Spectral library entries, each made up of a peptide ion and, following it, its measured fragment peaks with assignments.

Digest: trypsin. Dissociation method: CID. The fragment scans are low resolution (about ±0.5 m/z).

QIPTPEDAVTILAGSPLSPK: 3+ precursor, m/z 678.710
244.10 : 11 y2+
330.99 : 17
502.90 : 9
527.75 : 9
541.05 : 9
574.14 : 16
574.78 : 17
593.10 : 15
605.36 : 12
606.18 : 10
607.32 : 60
611.99 : 10
613.05 : 9
628.42 : 16 y6+
629.34 : 11
631.02 : 16 b12-H2O++
634.29 : 8
639.99 : 52 b12++
641.09 : 16
643.06 : 17
646.99 : 16
650.06 : 16
651.41 : 11
655.14 : 8
656.31 : 11
659.38 : 17
660.80 : 23
661.48 : 9
663.15 : 11
665.50 : 25
666.49 : 50 b6+ or b13-H2O++
667.40 : 13
669.00 : 14
685.33 : 24 y7+
686.25 : 14 y7+ 13C
693.11 : 11
707.59 : 12
714.38 : 10
747.22 : 10
753.18 : 11
756.39 : 19 y8+
760.58 : 9
766.23 : 12
771.79 : 10
779.36 : 15
794.64 : 13
796.52 : 10
815.38 : 9
837.28 : 9
840.02 : 22
843.27 : 8
846.39 : 12
852.57 : 37 b17++ or b8+
887.48 : 10
888.46 : 9
895.58 : 12
896.59 : 23
897.56 : 10
909.58 : 45
910.46 : 100
911.31 : 27
932.44 : 10
1165.41 : 12
1166.53 : 10
Reliability: secure